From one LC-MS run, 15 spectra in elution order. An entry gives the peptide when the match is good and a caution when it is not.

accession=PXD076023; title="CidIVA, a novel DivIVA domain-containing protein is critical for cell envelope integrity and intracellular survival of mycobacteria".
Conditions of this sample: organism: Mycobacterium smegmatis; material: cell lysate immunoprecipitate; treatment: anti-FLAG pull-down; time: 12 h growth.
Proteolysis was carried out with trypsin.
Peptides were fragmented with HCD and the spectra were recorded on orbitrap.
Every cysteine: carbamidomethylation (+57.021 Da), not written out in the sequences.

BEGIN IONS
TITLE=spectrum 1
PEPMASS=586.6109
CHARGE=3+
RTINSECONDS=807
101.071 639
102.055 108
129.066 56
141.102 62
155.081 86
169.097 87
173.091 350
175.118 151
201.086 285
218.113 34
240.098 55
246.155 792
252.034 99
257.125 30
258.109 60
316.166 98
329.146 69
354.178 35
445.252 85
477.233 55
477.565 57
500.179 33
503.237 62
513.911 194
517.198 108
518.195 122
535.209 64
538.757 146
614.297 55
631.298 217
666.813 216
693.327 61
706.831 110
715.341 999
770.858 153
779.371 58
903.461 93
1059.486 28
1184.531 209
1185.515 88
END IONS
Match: AEQPAGQAGTTDNRDAR [confident]
Monoisotopic mass: 1756.8089 Da
Interpreted peaks: {"101.071": "imm. Q", "102.055": "imm. E", "129.066": "internal-AG", "141.102": "internal-PA-CO", "169.097": "internal-PA", "173.091": "a2+", "175.118": "y1+", "201.086": "b2+", "240.098": "internal-EQ-H2O", "246.155": "y2+", "257.125": "internal-AGQ", "258.109": "internal-EQ", "316.166": "y5++", "329.146": "b3+", "354.178": "internal-QPAG", "477.233": "y14+++", "477.565": "y14+++ M+1", "503.237": "y9++", "538.757": "y10++", "614.297": "y5-NH3+", "631.298": "y12++", "666.813": "y13++", "706.831": "y14-NH3++", "715.341": "y14++", "770.858": "y15-NH3++", "779.371": "y15++", "1059.486": "y10-NH3+"}

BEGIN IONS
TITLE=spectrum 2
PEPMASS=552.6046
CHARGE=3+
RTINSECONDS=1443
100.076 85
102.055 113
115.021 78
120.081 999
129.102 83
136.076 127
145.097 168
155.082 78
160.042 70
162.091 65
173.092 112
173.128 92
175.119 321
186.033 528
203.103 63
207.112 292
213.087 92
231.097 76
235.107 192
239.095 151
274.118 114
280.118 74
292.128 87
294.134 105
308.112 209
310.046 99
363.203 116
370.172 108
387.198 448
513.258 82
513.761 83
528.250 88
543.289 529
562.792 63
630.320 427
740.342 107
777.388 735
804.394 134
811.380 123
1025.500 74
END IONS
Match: ATEETVTLANHEANR [probable]
Monoisotopic mass: 1654.7911 Da
Interpreted peaks: {"102.055": "imm. E", "145.097": "a2+", "155.082": "b2-H2O+", "173.092": "b2+", "175.119": "y1+", "513.258": "y9++", "513.761": "y9++ M+1", "562.792": "y10++", "740.342": "y6+", "811.380": "y7+", "1025.500": "y9+"}

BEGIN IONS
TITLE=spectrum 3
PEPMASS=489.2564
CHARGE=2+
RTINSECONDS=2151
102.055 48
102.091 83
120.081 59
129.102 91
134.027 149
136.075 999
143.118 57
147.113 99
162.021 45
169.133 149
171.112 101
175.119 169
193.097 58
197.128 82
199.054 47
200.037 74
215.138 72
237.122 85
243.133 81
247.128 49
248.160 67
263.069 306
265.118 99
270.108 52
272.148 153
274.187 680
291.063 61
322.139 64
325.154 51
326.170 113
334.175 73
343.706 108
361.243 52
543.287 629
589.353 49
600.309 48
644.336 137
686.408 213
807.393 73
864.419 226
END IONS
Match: LGYTPGDVR [confident]
Monoisotopic mass: 976.4978 Da
Interpreted peaks: {"136.075": "imm. Y", "143.118": "a2+", "171.112": "b2+", "175.119": "y1+", "237.122": "internal-YT-CO", "265.118": "internal-YT", "270.108": "internal-PGD", "272.148": "y5++", "274.187": "y2+", "322.139": "internal-GYT", "334.175": "b3+", "543.287": "y5+", "644.336": "y6+", "807.393": "y7+", "864.419": "y8+"}

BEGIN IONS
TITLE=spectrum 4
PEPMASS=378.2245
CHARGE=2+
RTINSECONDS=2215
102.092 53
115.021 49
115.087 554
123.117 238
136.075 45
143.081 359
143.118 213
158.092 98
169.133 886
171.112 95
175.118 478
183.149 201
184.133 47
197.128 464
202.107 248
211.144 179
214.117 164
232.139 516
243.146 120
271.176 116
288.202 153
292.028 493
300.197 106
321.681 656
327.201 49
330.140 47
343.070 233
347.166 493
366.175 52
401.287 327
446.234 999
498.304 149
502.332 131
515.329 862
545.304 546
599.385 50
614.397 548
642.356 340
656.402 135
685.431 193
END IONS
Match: LPVVDGR [confident]
Monoisotopic mass: 754.4337 Da
Interpreted peaks: {"158.092": "y1-NH3+", "175.118": "y1+", "183.149": "a2+", "211.144": "b2+", "232.139": "y2+", "321.681": "y6++", "330.140": "y3-NH3+", "347.166": "y3+", "446.234": "y4+", "545.304": "y5+", "642.356": "y6+"}

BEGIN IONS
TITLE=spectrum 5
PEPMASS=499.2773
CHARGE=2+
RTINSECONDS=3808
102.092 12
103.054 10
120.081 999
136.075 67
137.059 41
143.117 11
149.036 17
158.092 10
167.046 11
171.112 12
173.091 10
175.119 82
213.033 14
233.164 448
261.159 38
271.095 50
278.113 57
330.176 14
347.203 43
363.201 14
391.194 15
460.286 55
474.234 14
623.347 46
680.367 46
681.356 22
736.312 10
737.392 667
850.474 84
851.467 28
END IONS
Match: FLGGYLTAR [confident]
Monoisotopic mass: 996.5393 Da
Interpreted peaks: {"120.081": "imm. F", "136.075": "imm. Y", "143.117": "internal-LG-CO", "158.092": "y1-NH3+", "171.112": "internal-LG", "173.091": "internal-TA", "175.119": "y1+", "233.164": "a2+", "261.159": "b2+", "278.113": "internal-GGY", "330.176": "y3-NH3+", "347.203": "y3+", "391.194": "internal-LGGY", "460.286": "y4+", "623.347": "y5+", "680.367": "y6+", "737.392": "y7+", "850.474": "y8+"}

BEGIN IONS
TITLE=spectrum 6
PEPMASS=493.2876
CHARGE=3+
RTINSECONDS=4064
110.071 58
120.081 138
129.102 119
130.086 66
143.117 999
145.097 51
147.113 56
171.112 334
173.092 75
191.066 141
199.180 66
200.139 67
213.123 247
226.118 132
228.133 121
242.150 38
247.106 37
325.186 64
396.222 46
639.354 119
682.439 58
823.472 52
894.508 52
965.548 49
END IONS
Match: GIGLATAAALHNLGAK [probable]
Monoisotopic mass: 1476.8413 Da
Interpreted peaks: {"110.071": "imm. H", "129.102": "y1-H2O+", "130.086": "y1-NH3+", "143.117": "a2+", "145.097": "internal-AT-CO", "147.113": "y1+", "171.112": "b2+", "173.092": "internal-AT", "200.139": "a3+", "228.133": "b3+", "242.150": "internal-GLA", "639.354": "y6+", "823.472": "y8+", "894.508": "y9+", "965.548": "y10+"}

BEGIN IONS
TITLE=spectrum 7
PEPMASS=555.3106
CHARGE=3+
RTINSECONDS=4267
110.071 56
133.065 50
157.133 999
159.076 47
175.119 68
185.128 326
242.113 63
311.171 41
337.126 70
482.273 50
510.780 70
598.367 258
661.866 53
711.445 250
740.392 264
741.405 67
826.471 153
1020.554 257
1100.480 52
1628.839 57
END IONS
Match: AIGTTSLGHDLPNVLR [probable]
Monoisotopic mass: 1662.9053 Da
Interpreted peaks: {"110.071": "imm. H", "157.133": "a2+", "159.076": "internal-GT", "175.119": "y1+", "185.128": "b2+", "311.171": "internal-PNV", "482.273": "y8++", "510.780": "y9++", "598.367": "y5+", "711.445": "y6+", "740.392": "y14++", "826.471": "y7+", "1020.554": "y9+"}

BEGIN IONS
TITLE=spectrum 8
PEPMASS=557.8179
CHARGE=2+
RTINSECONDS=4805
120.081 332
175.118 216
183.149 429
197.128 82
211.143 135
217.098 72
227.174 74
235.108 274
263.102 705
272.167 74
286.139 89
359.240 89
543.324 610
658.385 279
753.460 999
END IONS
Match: FDVPLPTAVR [probable]
Monoisotopic mass: 1113.6182 Da
Interpreted peaks: {"120.081": "imm. F", "175.118": "y1+", "183.149": "internal-PL-CO", "197.128": "internal-VP", "211.143": "internal-PL", "235.108": "a2+", "263.102": "b2+", "272.167": "y5++", "543.324": "y5+", "753.460": "y7+"}

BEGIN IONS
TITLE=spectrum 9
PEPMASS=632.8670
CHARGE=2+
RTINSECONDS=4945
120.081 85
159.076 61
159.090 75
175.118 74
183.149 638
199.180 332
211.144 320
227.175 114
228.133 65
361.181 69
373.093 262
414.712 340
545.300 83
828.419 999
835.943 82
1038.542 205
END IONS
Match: LLPLPADLAGER [probable]
Monoisotopic mass: 1263.7187 Da
Interpreted peaks: {"175.118": "y1+", "183.149": "internal-LP-CO", "199.180": "a2+", "211.144": "internal-LP", "227.175": "b2+", "361.181": "y3+", "414.712": "y8++", "545.300": "y5+", "828.419": "y8+", "1038.542": "y10+"}

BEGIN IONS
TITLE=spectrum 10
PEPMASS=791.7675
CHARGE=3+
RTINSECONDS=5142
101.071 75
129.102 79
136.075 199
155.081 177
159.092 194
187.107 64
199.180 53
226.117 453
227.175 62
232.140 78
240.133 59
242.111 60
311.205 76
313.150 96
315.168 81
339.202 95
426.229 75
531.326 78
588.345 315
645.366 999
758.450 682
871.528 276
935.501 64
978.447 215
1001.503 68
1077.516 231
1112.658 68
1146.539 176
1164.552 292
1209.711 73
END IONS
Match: GEQLVHDGAAVSPGALLIGGTVVGR [probable]
Monoisotopic mass: 2372.2812 Da
Interpreted peaks: {"101.071": "imm. Q", "155.081": "internal-PG", "187.107": "internal-VS", "199.180": "internal-LL-CO", "226.117": "internal-PGA", "227.175": "internal-LL", "232.140": "y2+", "242.111": "internal-SPG", "313.150": "internal-SPGA", "339.202": "internal-PGAL", "531.326": "y5+", "588.345": "y6+", "645.366": "y7+", "758.450": "y8+", "871.528": "y9+", "978.447": "b10+", "1077.516": "b11+", "1112.658": "y12+", "1146.539": "b12-H2O+", "1164.552": "b12+", "1209.711": "y13+"}

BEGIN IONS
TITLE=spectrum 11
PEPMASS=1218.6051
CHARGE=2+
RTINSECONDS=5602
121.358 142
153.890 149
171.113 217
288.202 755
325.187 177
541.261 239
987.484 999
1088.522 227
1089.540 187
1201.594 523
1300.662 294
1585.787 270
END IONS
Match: TPVQDYFGEVVLTPNASGGTDLR [probable]
Monoisotopic mass: 2435.1969 Da
Interpreted peaks: {"171.113": "a2+", "288.202": "y2+", "541.261": "b5+", "987.484": "y10+", "1088.522": "y11+", "1201.594": "y12+", "1300.662": "y13+", "1585.787": "y16+"}

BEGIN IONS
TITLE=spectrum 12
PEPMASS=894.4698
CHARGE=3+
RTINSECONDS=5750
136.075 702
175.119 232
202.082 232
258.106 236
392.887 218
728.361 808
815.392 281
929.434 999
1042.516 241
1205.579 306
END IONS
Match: ADALTQLGPQSPALLYLNSPSNPTGR [probable]
Monoisotopic mass: 2680.3820 Da
Interpreted peaks: {"136.075": "imm. Y", "175.119": "y1+", "202.082": "internal-NS", "258.106": "b3+", "728.361": "y7+", "815.392": "y8+", "929.434": "y9+", "1042.516": "y10+", "1205.579": "y11+"}

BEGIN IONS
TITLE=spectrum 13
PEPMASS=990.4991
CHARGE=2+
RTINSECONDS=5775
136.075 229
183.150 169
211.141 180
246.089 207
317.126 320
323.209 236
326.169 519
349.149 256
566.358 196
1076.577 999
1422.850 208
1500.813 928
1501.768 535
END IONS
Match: MGGAYPLDVPLEVSVGYGR [possible]
Interpreted peaks: {"136.075": "imm. Y", "246.089": "b3+", "317.126": "b4+", "326.169": "internal-PLD", "349.149": "internal-GGAY", "1076.577": "y10+", "1500.813": "y14+"}

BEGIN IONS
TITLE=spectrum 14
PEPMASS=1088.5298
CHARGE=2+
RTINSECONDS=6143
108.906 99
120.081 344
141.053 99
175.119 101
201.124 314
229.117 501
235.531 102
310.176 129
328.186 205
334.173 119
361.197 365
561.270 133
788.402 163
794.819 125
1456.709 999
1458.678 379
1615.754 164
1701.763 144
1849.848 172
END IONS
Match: EVVFSGTPDEVIDQVAEWR [probable]
Monoisotopic mass: 2175.0484 Da
Interpreted peaks: {"120.081": "imm. F", "175.119": "y1+", "201.124": "a2+", "229.117": "b2+", "310.176": "b3-H2O+", "328.186": "b3+", "334.173": "internal-VFS", "361.197": "y2+", "561.270": "y4+", "788.402": "y6+", "1456.709": "y12+"}

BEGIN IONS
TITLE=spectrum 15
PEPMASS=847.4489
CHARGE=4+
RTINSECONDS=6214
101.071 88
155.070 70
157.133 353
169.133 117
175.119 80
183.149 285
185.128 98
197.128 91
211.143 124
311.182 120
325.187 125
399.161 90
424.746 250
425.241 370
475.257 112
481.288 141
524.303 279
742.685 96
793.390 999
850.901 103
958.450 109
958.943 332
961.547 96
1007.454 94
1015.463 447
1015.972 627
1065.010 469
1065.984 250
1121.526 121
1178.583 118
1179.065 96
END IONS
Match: AIPIVDVPVQLIVNSQDPYVRPYGYDQTAR [probable]
Monoisotopic mass: 3385.7670 Da
Interpreted peaks: {"101.071": "imm. Q", "157.133": "a2+", "169.133": "internal-VP-CO", "175.119": "y1+", "183.149": "internal-IP-CO", "185.128": "b2+", "197.128": "internal-VP", "211.143": "internal-IP", "325.187": "internal-PVQ", "425.241": "internal-PIVD", "475.257": "y4+", "524.303": "internal-PIVDV", "793.390": "y13++", "850.901": "y14++", "958.450": "y16++", "1015.463": "y17++", "1015.972": "y17++ M+1", "1065.010": "y18++"}